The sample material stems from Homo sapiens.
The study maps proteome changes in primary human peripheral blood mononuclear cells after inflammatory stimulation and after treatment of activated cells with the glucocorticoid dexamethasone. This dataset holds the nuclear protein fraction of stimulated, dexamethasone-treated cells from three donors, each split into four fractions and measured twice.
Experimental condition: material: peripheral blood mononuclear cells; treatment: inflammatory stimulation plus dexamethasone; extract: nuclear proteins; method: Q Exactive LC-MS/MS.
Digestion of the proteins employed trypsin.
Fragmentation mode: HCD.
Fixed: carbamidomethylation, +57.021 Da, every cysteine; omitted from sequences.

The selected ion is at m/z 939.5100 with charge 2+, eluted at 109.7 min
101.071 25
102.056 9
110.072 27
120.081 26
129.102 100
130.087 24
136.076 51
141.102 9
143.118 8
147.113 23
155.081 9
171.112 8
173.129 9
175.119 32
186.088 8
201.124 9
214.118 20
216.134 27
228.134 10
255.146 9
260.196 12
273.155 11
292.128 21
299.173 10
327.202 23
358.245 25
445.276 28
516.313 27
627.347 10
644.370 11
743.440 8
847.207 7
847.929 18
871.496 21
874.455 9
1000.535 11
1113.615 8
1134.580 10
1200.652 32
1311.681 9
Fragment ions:
ion	m/z
y1	147.11
y2	260.20
y4	445.28
y5	516.31
y6	644.37
y7	743.44
y9	871.50
y10	1000.54
y11	1113.62
y12	1200.65
b2	216.13
b3	273.16
b11	1134.58
y1-H2O	129.10
y1-NH3	130.09
y6-NH3	627.35
y13-NH3	1311.68
b3-H2O	255.15
GI-CO internal	143.12
GI internal	171.11
SL-CO internal	173.13
GQ internal	186.09
SL internal	201.12
VQ internal	228.13
YQ internal	292.13
AVQ internal	299.17
immonium Q	101.07
immonium E	102.06
immonium Y	136.08
Interpretation: SKGIYQSLEGAVQAGQLK as its M+1 isotope 0.90
Chemical formula: C82H137N23O27 | Share of listed intensity explained: 73% | Protein: Plectin (PLEC, Q15149) | Protein positions: 476-493 | Organism: Homo sapiens | Residues whose order the peaks leave open: S1-K2, I4-Q6, G10-A11, G15-Q16